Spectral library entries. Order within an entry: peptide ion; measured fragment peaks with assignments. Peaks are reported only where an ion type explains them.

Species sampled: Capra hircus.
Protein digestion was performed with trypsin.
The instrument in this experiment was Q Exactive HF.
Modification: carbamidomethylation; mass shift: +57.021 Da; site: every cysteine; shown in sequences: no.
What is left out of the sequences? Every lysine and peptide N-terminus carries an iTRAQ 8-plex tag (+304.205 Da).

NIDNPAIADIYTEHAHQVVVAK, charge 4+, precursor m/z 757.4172
101.071	30	Q immonium
110.071	168	H immonium
136.076	59	Y immonium
169.097	87	PA internal
209.104	43	HA internal
229.118	30	ID internal
230.077	65	DN internal
266.124	40	HQ internal
300.155	81	IAD internal
305.209	55	whole tag
343.161	28	IDN internal
368.157	28	TEH internal
419.252	290	b1
451.315	163	y1
504.341	39	a2
522.353	194	y2
532.336	137	b2
621.421	136	y3
647.364	288	b3
720.487	104	y4
733.413	36	a4
744.383	56	b4-17
761.406	999	b4
819.557	75	y5
843.463	39	y12^2
858.464	46	b5
912.471	46	b6-17
929.494	289	b6
947.619	41	y6
993.028	27	y15^2
1042.580	30	b7
1084.681	64	y7
1155.715	34	y8
1228.642	39	b9
Reliability: secure, 99%

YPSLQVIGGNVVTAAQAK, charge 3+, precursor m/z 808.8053
101.071	141	Q immonium
136.075	87	Y immonium
305.209	207	whole tag
426.230	122	PSLQ internal
440.277	148	a1
451.316	467	y1
468.273	999	b1
522.353	303	y2
525.302	122	PSLQV internal
633.385	106	y3-17
652.362	92	b3
721.447	162	y4
765.443	214	b4
893.507	668	b5
992.575	351	b6
1333.731	121	b10
Reliability: secure, 99%